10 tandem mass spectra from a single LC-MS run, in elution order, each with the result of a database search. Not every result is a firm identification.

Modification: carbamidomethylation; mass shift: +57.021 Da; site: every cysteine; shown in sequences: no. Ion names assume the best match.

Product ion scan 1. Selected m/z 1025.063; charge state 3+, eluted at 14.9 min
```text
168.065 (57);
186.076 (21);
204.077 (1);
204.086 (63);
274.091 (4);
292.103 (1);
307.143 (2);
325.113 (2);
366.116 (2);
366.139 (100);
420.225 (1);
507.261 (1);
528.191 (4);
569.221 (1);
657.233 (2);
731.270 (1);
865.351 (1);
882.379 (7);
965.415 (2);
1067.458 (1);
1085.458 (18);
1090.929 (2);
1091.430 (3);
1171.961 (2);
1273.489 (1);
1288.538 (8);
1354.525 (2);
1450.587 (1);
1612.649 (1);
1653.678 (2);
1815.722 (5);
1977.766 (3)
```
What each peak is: 307.143 = y(2); 420.225 = y(3); 507.261 = y(4); 168.065 = HexNAc-2H2O oxonium; 186.076 = HexNAc-H2O oxonium; 204.086 = HexNAc oxonium; 366.139 = HexHexNAc oxonium; 528.191 = Hex2HexNAc oxonium; 882.379 = Y0; 1085.458 = Y1; 1288.538 = Y2; 1450.587 = Y3; 1612.649 = Y4
Sequence: CNTSLCK, glycosylated (about 2191 Da of glycan, composition uncertain)
Confidence in the match: 90%
Other possibilities: none in contention
Precursor neutral mass: 3072.167 Da

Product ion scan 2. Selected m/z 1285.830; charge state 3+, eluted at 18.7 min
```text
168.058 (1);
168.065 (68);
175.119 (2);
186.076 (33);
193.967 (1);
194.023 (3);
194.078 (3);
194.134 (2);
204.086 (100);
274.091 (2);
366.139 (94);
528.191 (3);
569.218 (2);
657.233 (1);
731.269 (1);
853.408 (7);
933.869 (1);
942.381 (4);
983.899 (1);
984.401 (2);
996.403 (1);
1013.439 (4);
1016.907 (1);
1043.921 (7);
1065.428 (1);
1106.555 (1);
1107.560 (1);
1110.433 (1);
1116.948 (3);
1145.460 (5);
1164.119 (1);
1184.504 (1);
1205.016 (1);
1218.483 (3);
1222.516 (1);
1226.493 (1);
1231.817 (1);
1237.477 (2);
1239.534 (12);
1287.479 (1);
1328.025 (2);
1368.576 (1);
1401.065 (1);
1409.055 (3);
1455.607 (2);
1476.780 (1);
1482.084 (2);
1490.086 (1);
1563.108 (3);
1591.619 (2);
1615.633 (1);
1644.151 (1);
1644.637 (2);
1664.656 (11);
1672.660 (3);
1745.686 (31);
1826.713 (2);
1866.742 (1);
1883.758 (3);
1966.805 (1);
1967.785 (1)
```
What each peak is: 175.119 = y(1); 853.408 = y(7); 1013.439 = y(8); 1239.534 = y(10); 1368.576 = y(11); 1455.607 = y(12); 1615.633 = y(13); 996.403 = y(8)-NH3; 1222.516 = y(10)-NH3; 168.065 = HexNAc-2H2O oxonium; 186.076 = HexNAc-H2O oxonium; 204.086 = HexNAc oxonium; 366.139 = HexHexNAc oxonium; 528.191 = Hex2HexNAc oxonium; 942.381 = Y0^2; 1043.921 = Y1^2; 1116.948 = Y1+Fuc^2; 1145.460 = Y2^2; 1218.483 = Y2+Fuc^2; 1226.493 = Y3^2; 1883.758 = Y0
Sequence: GPN(HexNAc5Hex5Fuc1)CSEPECPGNCHLR
Confidence in the match: 90%
Other possibilities: none in contention
Backbone bonds with an ion: 7 of 15; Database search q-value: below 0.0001; Precursor neutral mass: 3854.468 Da; Stretches of unproven order: G1-N3, P7-E8, P10-L15

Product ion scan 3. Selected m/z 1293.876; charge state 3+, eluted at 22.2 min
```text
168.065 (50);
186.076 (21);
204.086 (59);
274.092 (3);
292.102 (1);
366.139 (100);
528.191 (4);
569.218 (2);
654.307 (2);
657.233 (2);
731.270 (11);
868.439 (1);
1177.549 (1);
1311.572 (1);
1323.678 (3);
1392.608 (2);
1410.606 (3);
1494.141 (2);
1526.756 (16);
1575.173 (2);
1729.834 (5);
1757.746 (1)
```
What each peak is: 654.307 = y(5); 868.439 = y(7); 168.065 = HexNAc-2H2O oxonium; 186.076 = HexNAc-H2O oxonium; 204.086 = HexNAc oxonium; 366.139 = HexHexNAc oxonium; 528.191 = Hex2HexNAc oxonium; 1323.678 = Y0; 1526.756 = Y1; 1729.834 = Y2
Sequence: IVNETLYENTK plus an N-glycan near 2556 Da; its composition is open
Confidence in the match: 90%
Other possibilities: none in contention
Precursor neutral mass: 3878.606 Da

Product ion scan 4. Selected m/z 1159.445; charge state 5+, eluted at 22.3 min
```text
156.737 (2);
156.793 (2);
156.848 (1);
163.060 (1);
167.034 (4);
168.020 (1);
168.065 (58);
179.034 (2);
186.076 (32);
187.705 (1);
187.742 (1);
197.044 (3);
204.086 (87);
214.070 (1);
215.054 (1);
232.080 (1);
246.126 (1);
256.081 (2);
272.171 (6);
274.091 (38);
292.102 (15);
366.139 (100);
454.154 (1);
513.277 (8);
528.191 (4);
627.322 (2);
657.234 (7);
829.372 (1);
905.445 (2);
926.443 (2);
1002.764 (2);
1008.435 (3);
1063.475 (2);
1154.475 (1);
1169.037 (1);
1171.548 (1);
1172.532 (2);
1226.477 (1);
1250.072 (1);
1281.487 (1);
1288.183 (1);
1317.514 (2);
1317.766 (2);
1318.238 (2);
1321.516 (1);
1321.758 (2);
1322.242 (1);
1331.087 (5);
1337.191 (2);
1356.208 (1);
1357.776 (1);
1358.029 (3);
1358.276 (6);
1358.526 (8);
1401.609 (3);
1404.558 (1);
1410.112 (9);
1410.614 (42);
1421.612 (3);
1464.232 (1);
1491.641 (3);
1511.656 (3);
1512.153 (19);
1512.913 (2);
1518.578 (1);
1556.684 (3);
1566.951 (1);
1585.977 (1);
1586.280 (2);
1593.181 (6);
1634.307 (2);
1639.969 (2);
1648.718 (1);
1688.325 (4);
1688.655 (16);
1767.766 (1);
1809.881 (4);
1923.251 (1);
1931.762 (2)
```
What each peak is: no ion series assigned
Sequence: none found
Precursor neutral mass: 5792.189 Da

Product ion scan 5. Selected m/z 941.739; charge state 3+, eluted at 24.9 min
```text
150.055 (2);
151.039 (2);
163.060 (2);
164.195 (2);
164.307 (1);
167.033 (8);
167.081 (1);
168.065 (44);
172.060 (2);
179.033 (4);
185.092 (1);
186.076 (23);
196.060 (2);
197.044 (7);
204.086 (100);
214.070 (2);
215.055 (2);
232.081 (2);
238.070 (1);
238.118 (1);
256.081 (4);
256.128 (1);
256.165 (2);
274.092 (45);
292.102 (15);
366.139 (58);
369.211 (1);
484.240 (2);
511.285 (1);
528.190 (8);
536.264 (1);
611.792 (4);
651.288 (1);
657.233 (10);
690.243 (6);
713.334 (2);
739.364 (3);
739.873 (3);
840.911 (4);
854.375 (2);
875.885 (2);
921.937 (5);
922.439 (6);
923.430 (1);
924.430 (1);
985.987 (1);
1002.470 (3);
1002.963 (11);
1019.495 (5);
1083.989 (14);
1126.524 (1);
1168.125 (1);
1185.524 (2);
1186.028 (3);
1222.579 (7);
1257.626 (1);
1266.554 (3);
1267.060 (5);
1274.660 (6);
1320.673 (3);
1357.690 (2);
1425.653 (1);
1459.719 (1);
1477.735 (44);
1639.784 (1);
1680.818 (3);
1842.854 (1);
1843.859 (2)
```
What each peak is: 536.264 = y(5); 651.288 = y(6); 922.439 = y(9); 1019.495 = y(10); 256.165 = b(3); 511.285 = b(6); 1002.470 = y(10)-NH3; 168.065 = HexNAc-2H2O oxonium; 186.076 = HexNAc-H2O oxonium; 204.086 = HexNAc oxonium; 274.092 = NeuAc-H2O oxonium; 292.102 = NeuAc oxonium; 366.139 = HexHexNAc oxonium; 528.190 = Hex2HexNAc oxonium; 657.233 = HexHexNAcNeuAc oxonium; 739.364 = Y1^2; 840.911 = Y2^2; 921.937 = Y3^2; 1002.963 = Y4^2; 1083.989 = Y5^2; 1274.660 = Y0; 1477.735 = Y1; 1680.818 = Y2; 1842.854 = Y3; 167.081 = int. PS-H2O; 185.092 = int. PS; 238.118 = int. PSA-H2O; 256.128 = int. PSA; 369.211 = int. AIPS; 484.240 = int. PSALD; 1843.859 = Y3+i
Sequence: AAIPSALDTN(HexNAc3Hex4NeuAc1)SSK
Confidence in the match: 90%
Other possibilities: none in contention
Backbone bonds with an ion: 5 of 12; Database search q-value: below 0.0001; Precursor neutral mass: 2822.195 Da; Stretches of unproven order: A1-I3, S5-A6, T9-K13

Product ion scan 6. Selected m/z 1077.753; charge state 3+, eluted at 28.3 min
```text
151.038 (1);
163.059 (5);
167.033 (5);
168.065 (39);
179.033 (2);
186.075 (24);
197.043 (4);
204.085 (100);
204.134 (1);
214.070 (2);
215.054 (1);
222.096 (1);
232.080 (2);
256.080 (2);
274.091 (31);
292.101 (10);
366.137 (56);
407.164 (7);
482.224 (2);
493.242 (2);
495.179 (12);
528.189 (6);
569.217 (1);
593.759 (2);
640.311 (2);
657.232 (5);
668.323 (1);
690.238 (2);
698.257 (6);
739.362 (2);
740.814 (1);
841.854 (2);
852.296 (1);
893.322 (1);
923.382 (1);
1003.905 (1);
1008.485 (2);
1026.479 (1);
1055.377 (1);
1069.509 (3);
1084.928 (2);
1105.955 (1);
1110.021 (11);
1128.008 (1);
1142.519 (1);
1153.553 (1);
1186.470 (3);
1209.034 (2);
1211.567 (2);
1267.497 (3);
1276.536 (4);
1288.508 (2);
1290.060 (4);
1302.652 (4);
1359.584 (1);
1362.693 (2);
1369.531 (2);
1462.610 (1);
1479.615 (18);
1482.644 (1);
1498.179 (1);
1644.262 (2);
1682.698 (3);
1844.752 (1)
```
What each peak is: 493.242 = y(4); 640.311 = y(5); 168.065 = HexNAc-2H2O oxonium; 186.075 = HexNAc-H2O oxonium; 204.085 = HexNAc oxonium; 274.091 = NeuAc-H2O oxonium; 292.101 = NeuAc oxonium; 366.137 = HexHexNAc oxonium; 528.189 = Hex2HexNAc oxonium; 657.232 = HexHexNAcNeuAc oxonium; 841.854 = Y2^2; 1003.905 = Y4^2; 1084.928 = Y5^2; 1276.536 = Y0; 1479.615 = Y1; 1682.698 = Y2; 1844.752 = Y3
Sequence: NNCTFFSCVK and an N-glycan of composition HexNAc5Hex4NeuAc1 (+1954.704 Da), position not fixed by the fragments
Confidence in the match: 90%
Other possibilities: none in contention
Precursor neutral mass: 3230.237 Da

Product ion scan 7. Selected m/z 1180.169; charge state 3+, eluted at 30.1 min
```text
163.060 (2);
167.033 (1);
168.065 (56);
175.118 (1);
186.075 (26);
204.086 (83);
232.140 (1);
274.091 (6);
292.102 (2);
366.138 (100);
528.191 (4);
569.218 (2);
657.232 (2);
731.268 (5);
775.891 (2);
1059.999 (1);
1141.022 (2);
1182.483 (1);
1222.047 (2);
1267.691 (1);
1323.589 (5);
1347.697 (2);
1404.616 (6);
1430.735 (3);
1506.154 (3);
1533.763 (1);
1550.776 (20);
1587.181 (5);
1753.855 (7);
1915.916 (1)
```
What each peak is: no ion series assigned
Sequence: unknown
Precursor neutral mass: 3537.485 Da

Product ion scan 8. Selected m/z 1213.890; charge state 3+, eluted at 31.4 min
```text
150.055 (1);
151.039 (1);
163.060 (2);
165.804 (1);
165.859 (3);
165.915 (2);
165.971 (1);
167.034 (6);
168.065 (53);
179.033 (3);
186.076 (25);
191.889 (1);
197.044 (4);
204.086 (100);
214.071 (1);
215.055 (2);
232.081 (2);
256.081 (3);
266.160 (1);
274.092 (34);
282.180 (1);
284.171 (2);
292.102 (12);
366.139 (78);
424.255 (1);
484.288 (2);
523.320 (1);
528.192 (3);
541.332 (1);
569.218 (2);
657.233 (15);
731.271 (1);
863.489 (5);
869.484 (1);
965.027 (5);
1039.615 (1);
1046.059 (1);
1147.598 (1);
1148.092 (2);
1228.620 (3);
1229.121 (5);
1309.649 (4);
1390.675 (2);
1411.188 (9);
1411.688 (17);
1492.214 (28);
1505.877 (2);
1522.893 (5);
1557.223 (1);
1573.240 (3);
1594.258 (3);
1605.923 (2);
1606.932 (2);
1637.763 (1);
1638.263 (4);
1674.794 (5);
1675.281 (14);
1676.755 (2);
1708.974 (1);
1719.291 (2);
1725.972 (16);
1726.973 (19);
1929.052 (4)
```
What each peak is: 284.171 = y(2); 484.288 = y(4); 869.484 = y(8); 541.332 = b(6); 1039.615 = b(11); 266.160 = y(2)-H2O; 282.180 = b(3)-H2O; 523.320 = b(6)-H2O; 168.065 = HexNAc-2H2O oxonium; 186.076 = HexNAc-H2O oxonium; 204.086 = HexNAc oxonium; 274.092 = NeuAc-H2O oxonium; 292.102 = NeuAc oxonium; 366.139 = HexHexNAc oxonium; 528.192 = Hex2HexNAc oxonium; 657.233 = HexHexNAcNeuAc oxonium; 863.489 = Y1^2; 965.027 = Y2^2; 1046.059 = Y3^2; 1522.893 = Y0; 1725.972 = Y1; 1929.052 = Y2; 1726.973 = Y1+i
Sequence: VVTVAALGTN(HexNAc5Hex5NeuAc1)ISIHK
Confidence in the match: 90%
Other possibilities: none in contention
Backbone bonds with an ion: 4 of 14; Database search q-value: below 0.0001; Precursor neutral mass: 3638.648 Da; Stretches of unproven order: V1-A6, G8-I11, S12-I13, H14-K15

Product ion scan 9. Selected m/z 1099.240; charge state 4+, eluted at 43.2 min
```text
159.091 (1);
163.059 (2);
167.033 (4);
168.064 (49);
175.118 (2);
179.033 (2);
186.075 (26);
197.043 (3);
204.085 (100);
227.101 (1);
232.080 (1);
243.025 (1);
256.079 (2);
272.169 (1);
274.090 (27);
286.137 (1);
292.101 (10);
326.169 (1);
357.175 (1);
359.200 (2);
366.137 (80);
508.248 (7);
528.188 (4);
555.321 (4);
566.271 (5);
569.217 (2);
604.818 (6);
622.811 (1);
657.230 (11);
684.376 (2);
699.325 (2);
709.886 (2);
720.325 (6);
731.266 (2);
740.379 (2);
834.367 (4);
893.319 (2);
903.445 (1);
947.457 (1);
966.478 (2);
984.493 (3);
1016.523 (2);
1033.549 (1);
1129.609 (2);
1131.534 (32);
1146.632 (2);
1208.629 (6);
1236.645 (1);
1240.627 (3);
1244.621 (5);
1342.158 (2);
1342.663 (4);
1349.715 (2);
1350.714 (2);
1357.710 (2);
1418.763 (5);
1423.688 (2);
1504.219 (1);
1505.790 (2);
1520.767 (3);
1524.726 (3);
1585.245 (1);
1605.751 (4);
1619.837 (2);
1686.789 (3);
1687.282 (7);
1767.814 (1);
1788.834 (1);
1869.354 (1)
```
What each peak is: 175.118 = y(1); 508.248 = y(4); 720.325 = y(6); 834.367 = y(7); 947.457 = y(8); 1131.534 = y(10); 566.271 = y(10)^2; 1244.621 = y(11); 622.811 = y(11)^2; 1357.710 = y(12); 1520.767 = y(13); 1619.837 = y(14); 1033.549 = b(9); 1146.632 = b(10); 740.379 = b(7)-NH3; 903.445 = b(8)-NH3; 1016.523 = b(9)-NH3; 1129.609 = b(10)-NH3; 168.064 = HexNAc-2H2O oxonium; 186.075 = HexNAc-H2O oxonium; 204.085 = HexNAc oxonium; 274.090 = NeuAc-H2O oxonium; 292.101 = NeuAc oxonium; 366.137 = HexHexNAc oxonium; 528.188 = Hex2HexNAc oxonium; 657.230 = HexHexNAcNeuAc oxonium; 1240.627 = Y1^2; 1342.158 = Y2^2; 1504.219 = Y4^2; 1585.245 = Y5^2; 1342.663 = Y2^2+i
Sequence: LLN(HexNAc5Hex5NeuAc1)TTDVYLLPSLNPDGFER
Confidence in the match: 90%
Other possibilities: none in contention
Backbone bonds with an ion: 10 of 19; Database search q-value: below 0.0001; Precursor neutral mass: 4392.931 Da; Stretches of unproven order: L1-D6, P11-S12, P15-D16, G17-E19

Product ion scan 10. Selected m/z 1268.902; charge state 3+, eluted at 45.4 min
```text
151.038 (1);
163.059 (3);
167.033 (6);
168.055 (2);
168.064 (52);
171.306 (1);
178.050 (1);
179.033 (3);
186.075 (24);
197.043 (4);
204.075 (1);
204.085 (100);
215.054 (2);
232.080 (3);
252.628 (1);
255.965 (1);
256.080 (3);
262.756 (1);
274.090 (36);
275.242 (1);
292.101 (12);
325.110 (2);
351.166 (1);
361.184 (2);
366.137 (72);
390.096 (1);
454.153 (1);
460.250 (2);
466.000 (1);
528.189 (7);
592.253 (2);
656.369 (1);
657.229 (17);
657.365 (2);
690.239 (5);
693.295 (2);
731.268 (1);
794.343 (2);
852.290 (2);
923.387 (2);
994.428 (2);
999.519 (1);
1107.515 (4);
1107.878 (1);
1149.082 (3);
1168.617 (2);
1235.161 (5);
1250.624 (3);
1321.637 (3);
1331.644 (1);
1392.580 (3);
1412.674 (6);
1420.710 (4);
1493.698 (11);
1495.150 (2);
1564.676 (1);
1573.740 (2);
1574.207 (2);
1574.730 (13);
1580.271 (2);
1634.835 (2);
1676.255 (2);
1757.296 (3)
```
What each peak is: 592.253 = y(5); 693.295 = y(6); 794.343 = y(7); 923.387 = y(8); 994.428 = y(9); 1107.515 = y(10); 1321.637 = y(12); 1420.710 = y(13); 1634.835 = y(15); 361.184 = b(3); 460.250 = b(4); 656.369 = b(6)-H2O; 657.365 = b(6)-NH3; 168.064 = HexNAc-2H2O oxonium; 186.075 = HexNAc-H2O oxonium; 204.085 = HexNAc oxonium; 274.090 = NeuAc-H2O oxonium; 292.101 = NeuAc oxonium; 366.137 = HexHexNAc oxonium; 528.189 = Hex2HexNAc oxonium; 657.229 = HexHexNAcNeuAc oxonium; 1149.082 = Y1^2; 1250.624 = Y2^2; 1331.644 = Y3^2; 1412.674 = Y4^2; 1493.698 = Y5^2
Sequence: FVN(HexNAc3Hex5NeuAc1)VTIVTILAETTSDNEK
Confidence in the match: 90%
Other possibilities: none in contention
Backbone bonds with an ion: 10 of 18; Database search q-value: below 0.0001; Precursor neutral mass: 3803.684 Da; Stretches of unproven order: F1-N3, T5-I6, T8-I9, S15-K19

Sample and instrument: The protein sample was treated with trypsin for digestion. Which fragmentation method? HCD.